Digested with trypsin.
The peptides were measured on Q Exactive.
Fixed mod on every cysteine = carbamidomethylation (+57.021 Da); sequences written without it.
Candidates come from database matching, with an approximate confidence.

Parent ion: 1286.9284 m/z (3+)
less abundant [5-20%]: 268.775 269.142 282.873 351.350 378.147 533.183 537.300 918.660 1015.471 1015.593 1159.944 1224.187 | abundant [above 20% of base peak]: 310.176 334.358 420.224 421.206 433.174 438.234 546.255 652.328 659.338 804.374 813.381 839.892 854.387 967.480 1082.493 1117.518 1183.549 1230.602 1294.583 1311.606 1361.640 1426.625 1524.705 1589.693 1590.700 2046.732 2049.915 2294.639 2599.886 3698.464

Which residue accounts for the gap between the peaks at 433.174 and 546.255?
Gap 113.081: leucine or isoleucine (L/I), residue mass 113.084.

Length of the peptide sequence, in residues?
33 residues long.

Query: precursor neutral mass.
A neutral mass of 3857.763 Da follows from (m/z − 1.00728) × 3.

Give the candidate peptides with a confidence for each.
M[+15.9949]IGDLLNEQSLMYTALSEMIYDQTDISDDVQYK [0.99]

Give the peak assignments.
310.176 y2 | 420.224 y3-H2O | 421.206 y3-NH3 | 433.174 b4 | 438.234 y3 | 537.300 y4 | 546.255 b5 | 652.328 y5 | 659.338 b6 | 854.387 y7 | 967.480 y8 | 1082.493 y9 | 1117.518 b10 | 1183.549 y10 | 1230.602 b11 | 1294.583 y11-NH3 | 1311.606 y11 | 1361.640 b12 | 1426.625 y12 | 1524.705 b13 | 1589.693 y13 | 1590.700 y13 isotope

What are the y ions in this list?
y2, y3, y4, y5, y7, y8, y9, y10, y11, y12 and y13.

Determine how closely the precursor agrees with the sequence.
The mass error is +1.6 ppm, as the calculated m/z is 1286.9264.

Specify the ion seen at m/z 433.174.
m/z 433.174, ion b4, the first 4 residues (MIGD), charge 1+.

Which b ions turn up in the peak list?
b4, b5, b6, b10, b11, b12 and b13.